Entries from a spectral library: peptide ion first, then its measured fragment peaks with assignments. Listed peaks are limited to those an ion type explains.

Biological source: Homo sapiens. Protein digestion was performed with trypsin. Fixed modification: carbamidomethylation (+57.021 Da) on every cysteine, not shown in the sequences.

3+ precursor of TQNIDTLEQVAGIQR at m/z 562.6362
mass 230.117 i 5 label b2
mass 286.151 i 13 label y2-NH3
mass 303.177 i 6 label y2
mass 327.130 i 5 label b3-NH3
mass 343.163 i 9 label internal NID
mass 344.158 i 22 label b3
mass 399.240 i 6 label y3-NH3
mass 416.266 i 8 label y3
mass 429.248 i 6 label a4
mass 439.229 i 5 label b4-H2O
mass 444.208 i 5 label internal NIDT
mass 456.259 i 10 label y4-NH3
mass 457.243 i 9 label b4
mass 471.223 i 4 label internal QNID
mass 473.286 i 43 label y4
mass 527.297 i 7 label y5-NH3
mass 544.323 i 100 label y5
mass 572.274 i 6 label b5
mass 643.394 i 48 label y6
mass 655.309 i 9 label b6-H2O
mass 656.298 i 10 label b6-NH3
mass 673.316 i 9 label b6
mass 754.426 i 10 label y7-NH3
mass 771.452 i 25 label y7
mass 882.487 i 6 label y8-H2O
mass 900.494 i 12 label y8
ID confidence: high, 99%